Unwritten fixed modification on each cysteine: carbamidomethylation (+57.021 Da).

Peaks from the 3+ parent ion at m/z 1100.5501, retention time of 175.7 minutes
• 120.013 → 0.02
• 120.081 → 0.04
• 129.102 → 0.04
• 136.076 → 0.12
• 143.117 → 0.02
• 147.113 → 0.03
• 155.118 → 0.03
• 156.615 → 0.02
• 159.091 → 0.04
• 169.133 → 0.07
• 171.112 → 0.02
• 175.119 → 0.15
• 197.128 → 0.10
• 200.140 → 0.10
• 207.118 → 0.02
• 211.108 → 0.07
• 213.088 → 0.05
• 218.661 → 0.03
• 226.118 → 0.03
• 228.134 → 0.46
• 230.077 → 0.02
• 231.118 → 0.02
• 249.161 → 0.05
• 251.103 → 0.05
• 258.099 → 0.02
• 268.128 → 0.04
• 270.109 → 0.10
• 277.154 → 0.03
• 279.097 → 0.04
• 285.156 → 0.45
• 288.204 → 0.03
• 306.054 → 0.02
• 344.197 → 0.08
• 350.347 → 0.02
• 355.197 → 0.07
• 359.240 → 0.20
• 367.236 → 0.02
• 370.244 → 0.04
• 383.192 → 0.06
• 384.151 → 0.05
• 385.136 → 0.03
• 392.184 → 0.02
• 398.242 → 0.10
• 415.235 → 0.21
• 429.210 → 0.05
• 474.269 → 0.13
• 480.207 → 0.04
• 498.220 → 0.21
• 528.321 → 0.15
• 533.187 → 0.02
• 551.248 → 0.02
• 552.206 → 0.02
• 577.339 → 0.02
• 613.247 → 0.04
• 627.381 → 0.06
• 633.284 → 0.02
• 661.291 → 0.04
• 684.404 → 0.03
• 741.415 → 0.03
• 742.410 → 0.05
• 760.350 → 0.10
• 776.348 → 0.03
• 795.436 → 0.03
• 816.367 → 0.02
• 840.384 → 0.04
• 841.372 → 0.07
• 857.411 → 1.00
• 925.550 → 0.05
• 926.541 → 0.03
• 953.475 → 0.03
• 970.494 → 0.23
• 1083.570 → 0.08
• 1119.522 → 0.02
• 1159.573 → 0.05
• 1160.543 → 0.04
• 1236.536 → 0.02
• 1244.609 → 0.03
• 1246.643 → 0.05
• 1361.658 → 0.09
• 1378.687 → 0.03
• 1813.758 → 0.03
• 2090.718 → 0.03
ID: NLGIPVFAIVDTNSDPDGIDYIIPGNDDAIR 99%
Precursor mass error: -2.2 ppm
Explained intensity: 81%
Bond coverage: 15 of 30
Specificity: one end was not made by the enzyme
Order not shown by the fragments: N1-L2, P5-A8, V10-I19, G25-D27
Marked peaks:
- 120.08: imm(F)
- 136.08: imm(Y)
- 143.12: internal-LG-28
- 169.13: internal-PV-28
- 171.11: internal-LG
- 175.12: y(1)
- 197.13: internal-PV
- 200.14: a(2)
- 211.11: b(2)-17
- 213.09: internal-DP
- 228.13: b(2)
- 230.08: internal-ND
- 249.16: internal-YI-28
- 251.10: internal-DY-28
- 268.13: b(3)-17
- 270.11: internal-PDG
- 277.15: internal-YI
- 279.10: internal-DY
- 285.16: b(3)
- 288.20: y(2)
- 344.20: internal-PVF
- 359.24: y(3)
- 367.24: internal-GIPV
- 370.24: a(4)
- 383.19: internal-PDGI
- 384.15: internal-PGND
- 385.14: internal-DPDG
- 392.18: internal-IDY
- 398.24: b(4)
- 415.24: internal-PVFA
- 429.21: y(8)^2
- 474.27: y(4)
- 498.22: internal-PDGID
- 528.32: internal-PVFAI
- 577.34: b(6)-17
- 760.35: y(7)
- 795.44: b(8)-17
- 840.38: y(8)-17
- 857.41: y(8)
- 925.55: b(9)
- 953.48: y(9)-17
- 970.49: y(9)
- 1083.57: y(10)
- 1244.61: y(23)^2
- 1246.64: y(11)
- 1361.66: y(12)

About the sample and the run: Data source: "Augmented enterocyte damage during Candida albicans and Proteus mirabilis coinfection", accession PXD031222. The study's record names Candida albicans and Proteus mirabilis HI4320. Recorded for this sample: strain: HI4320; medium: KBM cell culture medium; treatment: none (unconditioned medium); time: 5 h. The peptides come from proteins digested with trypsin. MS/MS acquired on Q Exactive HF.